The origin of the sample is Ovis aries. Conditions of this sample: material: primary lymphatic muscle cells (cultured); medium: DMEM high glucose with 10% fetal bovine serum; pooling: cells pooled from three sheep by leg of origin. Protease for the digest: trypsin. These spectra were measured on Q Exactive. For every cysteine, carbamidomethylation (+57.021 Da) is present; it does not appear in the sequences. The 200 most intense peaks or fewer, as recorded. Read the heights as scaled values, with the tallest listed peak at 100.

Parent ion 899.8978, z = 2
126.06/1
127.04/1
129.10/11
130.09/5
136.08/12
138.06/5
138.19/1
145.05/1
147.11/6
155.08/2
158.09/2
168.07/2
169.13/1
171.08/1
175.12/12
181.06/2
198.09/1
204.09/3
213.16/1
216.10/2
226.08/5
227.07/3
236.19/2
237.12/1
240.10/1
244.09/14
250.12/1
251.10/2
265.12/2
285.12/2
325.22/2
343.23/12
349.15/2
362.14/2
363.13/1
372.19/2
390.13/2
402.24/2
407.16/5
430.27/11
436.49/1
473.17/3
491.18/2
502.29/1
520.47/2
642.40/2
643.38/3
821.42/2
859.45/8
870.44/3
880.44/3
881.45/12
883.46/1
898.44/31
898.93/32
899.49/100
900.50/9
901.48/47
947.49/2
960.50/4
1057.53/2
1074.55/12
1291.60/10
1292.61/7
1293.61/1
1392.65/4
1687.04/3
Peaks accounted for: y1-18 129.10 | y1-17 130.09 | imm(Y) 136.08 | y1 147.11 | a2 216.10 | b2-18 226.08 | b2-17 227.07 | internal YT-28 237.12 | b2 244.09 | internal YT 265.12 | y3-18 325.22 | y3 343.23 | b3-17 390.13 | b3 407.16 | y4 430.27 | b4-17 491.18 | y6 643.38 | y8 859.45 | y9 960.50 | y10 1074.55 | y12 1291.60 | y12+i 1292.61 | y12+2i 1293.61 | y13 1392.65
Likeliest peptide: QDYTGCNTSENVSPVK - high
Elemental formula: C73H115N21O30S | Explained intensity: 31% | Bonds covered: 10 of 15 | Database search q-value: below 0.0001 | Observed mass: 1797.781 Da | Order taken from the database: Q1-D2, G5-C6, S9-E10, N11-V12, P14-V15